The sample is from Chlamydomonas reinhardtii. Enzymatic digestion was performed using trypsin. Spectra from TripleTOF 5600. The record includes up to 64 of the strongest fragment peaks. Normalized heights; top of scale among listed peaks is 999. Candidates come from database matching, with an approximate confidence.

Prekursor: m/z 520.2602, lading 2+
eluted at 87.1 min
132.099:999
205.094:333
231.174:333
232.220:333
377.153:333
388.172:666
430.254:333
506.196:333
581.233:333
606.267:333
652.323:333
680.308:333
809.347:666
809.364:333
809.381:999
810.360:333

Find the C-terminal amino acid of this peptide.
Leucine or isoleucine (L/I)

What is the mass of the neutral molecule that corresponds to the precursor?
The calculation (m/z − 1.00728) × 2 returns 1038.506 Da.

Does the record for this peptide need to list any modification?
No, nothing to report.

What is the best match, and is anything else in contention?
* FGGDGFVEVL (firm, 99%)

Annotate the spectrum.
231.17  y(2)
205.09  b(2)
377.15  b(4)
581.23  b(6)
680.31  b(7)
809.35  b(8)